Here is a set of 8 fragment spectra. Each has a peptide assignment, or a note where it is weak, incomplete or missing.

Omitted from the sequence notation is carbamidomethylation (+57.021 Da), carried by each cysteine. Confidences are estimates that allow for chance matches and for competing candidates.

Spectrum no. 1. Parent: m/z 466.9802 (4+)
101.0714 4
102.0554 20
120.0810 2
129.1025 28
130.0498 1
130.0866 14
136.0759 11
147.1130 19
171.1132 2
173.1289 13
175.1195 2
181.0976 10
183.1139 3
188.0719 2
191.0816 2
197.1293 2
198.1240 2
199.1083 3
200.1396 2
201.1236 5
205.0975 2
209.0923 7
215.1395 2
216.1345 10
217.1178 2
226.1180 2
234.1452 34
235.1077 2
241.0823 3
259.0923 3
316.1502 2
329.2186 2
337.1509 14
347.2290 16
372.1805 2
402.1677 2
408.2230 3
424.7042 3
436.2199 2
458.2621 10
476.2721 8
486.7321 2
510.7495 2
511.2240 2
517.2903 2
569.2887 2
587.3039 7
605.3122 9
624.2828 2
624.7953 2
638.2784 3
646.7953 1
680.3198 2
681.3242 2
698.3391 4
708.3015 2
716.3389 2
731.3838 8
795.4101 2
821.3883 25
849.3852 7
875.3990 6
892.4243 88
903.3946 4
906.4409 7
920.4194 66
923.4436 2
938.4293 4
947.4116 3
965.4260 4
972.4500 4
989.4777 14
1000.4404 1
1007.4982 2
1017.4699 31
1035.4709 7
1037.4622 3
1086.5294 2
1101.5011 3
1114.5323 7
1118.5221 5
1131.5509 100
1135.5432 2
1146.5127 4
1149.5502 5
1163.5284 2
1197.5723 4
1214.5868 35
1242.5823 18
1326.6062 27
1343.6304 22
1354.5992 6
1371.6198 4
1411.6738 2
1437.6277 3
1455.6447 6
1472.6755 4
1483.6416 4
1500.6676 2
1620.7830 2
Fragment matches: nothing assigned
Ranked matches: unidentified

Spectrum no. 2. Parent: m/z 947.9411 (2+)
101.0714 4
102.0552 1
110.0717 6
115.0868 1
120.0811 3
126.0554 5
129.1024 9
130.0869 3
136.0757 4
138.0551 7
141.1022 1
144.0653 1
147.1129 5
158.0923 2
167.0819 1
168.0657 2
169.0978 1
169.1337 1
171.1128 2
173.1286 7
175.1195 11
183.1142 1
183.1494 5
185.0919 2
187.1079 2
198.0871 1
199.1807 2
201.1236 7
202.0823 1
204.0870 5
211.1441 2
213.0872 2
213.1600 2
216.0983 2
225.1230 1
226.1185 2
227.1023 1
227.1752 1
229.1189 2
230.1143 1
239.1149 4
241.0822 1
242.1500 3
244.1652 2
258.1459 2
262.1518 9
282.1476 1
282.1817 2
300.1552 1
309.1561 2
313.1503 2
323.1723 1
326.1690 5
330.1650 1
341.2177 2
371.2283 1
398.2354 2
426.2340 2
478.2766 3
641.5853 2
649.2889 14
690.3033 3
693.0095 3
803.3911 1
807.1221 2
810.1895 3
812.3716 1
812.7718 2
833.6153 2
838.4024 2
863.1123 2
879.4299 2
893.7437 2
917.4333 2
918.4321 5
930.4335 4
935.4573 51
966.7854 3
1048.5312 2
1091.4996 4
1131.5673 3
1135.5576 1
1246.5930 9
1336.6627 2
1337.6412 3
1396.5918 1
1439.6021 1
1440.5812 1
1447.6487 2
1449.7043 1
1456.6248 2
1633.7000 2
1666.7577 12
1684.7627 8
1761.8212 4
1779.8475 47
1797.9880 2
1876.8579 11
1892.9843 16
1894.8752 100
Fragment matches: nothing assigned
Ranked matches: unassigned

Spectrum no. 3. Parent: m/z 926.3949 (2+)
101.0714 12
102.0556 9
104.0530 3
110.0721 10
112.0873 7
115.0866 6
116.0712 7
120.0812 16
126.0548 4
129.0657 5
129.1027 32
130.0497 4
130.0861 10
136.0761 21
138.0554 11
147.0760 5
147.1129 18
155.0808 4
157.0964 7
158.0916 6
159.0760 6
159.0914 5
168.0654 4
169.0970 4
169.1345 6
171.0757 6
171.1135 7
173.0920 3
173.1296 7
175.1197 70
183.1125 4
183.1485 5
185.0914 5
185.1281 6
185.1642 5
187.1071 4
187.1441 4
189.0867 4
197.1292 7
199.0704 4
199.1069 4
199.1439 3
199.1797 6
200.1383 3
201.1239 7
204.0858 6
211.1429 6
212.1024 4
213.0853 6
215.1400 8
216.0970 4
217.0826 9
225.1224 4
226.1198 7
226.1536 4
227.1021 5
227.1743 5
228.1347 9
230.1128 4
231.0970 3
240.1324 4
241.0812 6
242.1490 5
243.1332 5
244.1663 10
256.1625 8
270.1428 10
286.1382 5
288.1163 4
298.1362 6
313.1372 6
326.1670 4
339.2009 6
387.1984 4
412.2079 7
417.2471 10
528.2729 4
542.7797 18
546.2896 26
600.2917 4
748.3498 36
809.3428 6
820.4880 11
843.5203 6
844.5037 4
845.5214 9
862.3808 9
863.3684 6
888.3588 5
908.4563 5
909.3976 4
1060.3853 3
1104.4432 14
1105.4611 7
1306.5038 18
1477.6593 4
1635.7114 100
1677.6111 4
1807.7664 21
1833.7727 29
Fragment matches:
  102.0556 imm(E)
  112.0873 imm(R-NH3)
  120.0812 imm(F)
  158.0916 y1-NH3+
  175.1197 y1+
  189.0867 a2+
  199.0704 b2-H2O+
  217.0826 b2+
  288.1163 b3+
  417.2471 y3+
  528.2729 y4-H2O+
  546.2896 y4+
  748.3498 y6+
  1104.4432 b11+
  1306.5038 b13+
  1477.6593 y13+
  1635.7114 y15+
Ranked matches: {"TDASSASSFLDSDELER plus a sodium ion in place of a proton (+21.982 Da), site not determined": "35%", "something unlisted": "65%"}

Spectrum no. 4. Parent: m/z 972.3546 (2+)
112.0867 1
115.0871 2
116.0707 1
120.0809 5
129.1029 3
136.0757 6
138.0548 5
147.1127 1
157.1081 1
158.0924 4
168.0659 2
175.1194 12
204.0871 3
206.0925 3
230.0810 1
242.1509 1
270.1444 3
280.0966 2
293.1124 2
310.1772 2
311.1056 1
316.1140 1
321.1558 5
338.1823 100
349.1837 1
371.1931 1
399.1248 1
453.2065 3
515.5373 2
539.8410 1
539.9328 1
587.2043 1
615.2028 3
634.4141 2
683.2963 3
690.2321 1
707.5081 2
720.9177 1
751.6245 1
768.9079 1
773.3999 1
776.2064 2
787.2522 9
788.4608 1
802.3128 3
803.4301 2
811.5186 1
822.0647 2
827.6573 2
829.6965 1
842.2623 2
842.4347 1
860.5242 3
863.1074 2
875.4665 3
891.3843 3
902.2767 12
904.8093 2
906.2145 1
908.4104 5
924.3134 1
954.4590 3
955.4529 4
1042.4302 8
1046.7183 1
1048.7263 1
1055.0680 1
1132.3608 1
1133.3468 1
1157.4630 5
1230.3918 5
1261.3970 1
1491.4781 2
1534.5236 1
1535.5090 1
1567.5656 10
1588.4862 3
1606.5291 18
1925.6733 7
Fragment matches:
  112.0867 imm(R-NH3)
  120.0809 imm(F)
  136.0757 imm(Y)
  157.1081 y1-H2O+
  158.0924 y1-NH3+
  175.1194 y1+
  321.1558 y2-NH3+
  338.1823 y2+
  399.1248 b3+
  453.2065 y3+
  587.2043 a5+
  615.2028 b5+
  683.2963 y5+
  787.2522 b7+
  902.2767 b8+
  1042.4302 y8+
  1132.3608 b10+
  1157.4630 y9+
  1261.3970 b11+
  1491.4781 b13+
  1588.4862 b14-H2O+
  1606.5291 b14+
Ranked matches: {"FNDSEGDDTEETEDYR, carrying a sodium ion in place of a proton (+21.982 Da) at an undetermined site": "90%"}

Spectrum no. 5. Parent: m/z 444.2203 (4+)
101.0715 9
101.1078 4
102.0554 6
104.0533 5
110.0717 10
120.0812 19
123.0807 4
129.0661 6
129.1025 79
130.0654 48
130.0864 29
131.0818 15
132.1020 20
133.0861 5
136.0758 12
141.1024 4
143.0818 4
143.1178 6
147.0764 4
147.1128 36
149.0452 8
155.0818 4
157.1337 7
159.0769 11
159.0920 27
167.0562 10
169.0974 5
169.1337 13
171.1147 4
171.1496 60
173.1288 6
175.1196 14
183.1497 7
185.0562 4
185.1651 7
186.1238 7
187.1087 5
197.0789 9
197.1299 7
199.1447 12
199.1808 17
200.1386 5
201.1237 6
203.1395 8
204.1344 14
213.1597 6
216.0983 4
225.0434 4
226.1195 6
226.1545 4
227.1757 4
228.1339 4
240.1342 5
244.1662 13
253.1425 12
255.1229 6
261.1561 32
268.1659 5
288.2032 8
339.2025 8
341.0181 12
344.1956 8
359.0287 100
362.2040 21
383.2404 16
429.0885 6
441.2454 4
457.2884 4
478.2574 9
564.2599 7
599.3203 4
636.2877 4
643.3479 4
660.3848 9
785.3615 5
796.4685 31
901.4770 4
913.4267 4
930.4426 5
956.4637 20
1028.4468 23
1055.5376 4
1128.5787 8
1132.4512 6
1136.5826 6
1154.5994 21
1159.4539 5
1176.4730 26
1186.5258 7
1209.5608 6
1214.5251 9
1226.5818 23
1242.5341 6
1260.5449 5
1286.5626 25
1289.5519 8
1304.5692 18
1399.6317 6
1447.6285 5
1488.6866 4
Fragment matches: nothing assigned
Ranked matches: not identified

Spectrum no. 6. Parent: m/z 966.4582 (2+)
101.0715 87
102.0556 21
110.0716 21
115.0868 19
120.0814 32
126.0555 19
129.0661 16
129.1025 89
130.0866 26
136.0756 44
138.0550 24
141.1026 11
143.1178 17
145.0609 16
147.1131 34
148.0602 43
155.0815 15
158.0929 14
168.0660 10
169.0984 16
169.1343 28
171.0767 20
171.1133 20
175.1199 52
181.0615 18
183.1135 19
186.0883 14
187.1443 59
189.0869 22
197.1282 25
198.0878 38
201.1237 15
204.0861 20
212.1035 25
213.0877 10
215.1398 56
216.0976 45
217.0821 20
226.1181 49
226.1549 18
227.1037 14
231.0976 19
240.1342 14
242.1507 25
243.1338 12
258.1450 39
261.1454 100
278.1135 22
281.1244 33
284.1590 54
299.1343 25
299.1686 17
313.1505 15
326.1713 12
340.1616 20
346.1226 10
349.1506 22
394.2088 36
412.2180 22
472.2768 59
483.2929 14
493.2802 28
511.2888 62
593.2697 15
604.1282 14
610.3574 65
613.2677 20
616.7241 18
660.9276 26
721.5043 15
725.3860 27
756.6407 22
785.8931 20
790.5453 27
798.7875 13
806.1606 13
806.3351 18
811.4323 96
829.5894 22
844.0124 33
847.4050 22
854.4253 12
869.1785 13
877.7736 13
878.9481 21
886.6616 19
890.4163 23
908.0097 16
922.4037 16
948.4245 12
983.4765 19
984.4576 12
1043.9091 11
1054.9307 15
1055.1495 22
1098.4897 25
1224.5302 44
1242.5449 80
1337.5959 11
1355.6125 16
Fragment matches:
  101.0715 imm(Q)
  102.0556 imm(E)
  148.0602 y1+
  169.1343 a2+
  197.1282 b2+
  240.1342 SGL-H2O internal
  243.1338 y2-H2O+
  258.1450 SGL internal
  261.1454 y2+
  299.1686 GLQ internal
  313.1505 PQS internal
  394.2088 b4-H2O+
  412.2180 b4+
  483.2929 a5+
  493.2802 b5-H2O+
  511.2888 b5+
  610.3574 b6+
  725.3860 b7+
  854.4253 b8+
  983.4765 b9+
  1098.4897 b10+
  1224.5302 b12-H2O+
  1242.5449 b12+
  1337.5959 b13-H2O+
  1355.6125 b13+
Ranked matches: {"VPQSVVDEEDSGLQSTLE": "99%"}
Modified residues: none
Share of listed intensity explained: 32%
Specificity: one end was not made by the enzyme

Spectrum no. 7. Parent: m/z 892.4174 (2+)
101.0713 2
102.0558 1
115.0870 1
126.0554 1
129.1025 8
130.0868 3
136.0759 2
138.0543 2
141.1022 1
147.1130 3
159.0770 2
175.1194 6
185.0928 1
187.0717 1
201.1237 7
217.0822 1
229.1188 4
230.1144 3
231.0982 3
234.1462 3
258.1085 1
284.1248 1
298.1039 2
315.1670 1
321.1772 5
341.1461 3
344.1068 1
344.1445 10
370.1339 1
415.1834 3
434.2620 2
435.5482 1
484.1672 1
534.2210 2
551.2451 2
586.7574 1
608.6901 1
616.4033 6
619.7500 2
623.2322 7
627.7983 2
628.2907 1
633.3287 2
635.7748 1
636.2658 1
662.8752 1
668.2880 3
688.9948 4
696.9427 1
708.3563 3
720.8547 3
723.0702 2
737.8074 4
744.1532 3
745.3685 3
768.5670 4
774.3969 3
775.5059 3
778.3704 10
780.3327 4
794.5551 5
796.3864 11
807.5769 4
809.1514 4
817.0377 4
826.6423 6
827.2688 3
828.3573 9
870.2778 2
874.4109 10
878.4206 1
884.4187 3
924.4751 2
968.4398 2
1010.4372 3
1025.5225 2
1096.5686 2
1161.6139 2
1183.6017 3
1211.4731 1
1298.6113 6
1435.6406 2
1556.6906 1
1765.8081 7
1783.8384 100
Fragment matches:
  102.0558 imm(E)
  129.1025 y1-H2O+
  130.0868 y1-NH3+
  147.1130 y1+
  201.1237 a2+
  229.1188 b2+
  234.1462 y2+
  258.1085 DAA internal
  315.1670 NLS internal
  321.1772 y3+
  344.1445 b3+
  415.1834 b4+
  434.2620 y4+
  720.8547 y14++
  778.3704 y15++
  796.3864 y7+
  924.4751 y8+
  1025.5225 y9+
  1096.5686 y10+
  1183.6017 y11+
  1298.6113 y12+
  1783.8384 p+
Ranked matches: {"VEDAADSATKPENLSSK + a sodium ion in place of a proton (+21.982 Da) (site open)": "90%"}

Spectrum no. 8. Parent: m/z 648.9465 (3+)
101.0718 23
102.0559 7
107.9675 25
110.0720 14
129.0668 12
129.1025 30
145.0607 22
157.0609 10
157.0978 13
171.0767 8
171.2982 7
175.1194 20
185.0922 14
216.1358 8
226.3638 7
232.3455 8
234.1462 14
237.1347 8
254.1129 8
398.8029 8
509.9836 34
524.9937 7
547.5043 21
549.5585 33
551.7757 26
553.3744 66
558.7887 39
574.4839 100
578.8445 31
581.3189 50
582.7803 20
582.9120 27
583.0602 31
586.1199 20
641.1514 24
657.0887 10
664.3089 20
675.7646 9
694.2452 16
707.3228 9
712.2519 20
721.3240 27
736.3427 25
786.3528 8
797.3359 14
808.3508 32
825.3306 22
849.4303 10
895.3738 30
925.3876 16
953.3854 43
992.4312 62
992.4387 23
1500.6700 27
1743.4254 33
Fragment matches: nothing assigned
Ranked matches: no confident match

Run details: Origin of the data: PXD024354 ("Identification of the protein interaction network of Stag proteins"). The sample material stems from Homo sapiens. The sample was digested using trypsin. Measurements were performed with Q Exactive as the instrument. Charge deconvolution was applied to those fragments whose charge was readable.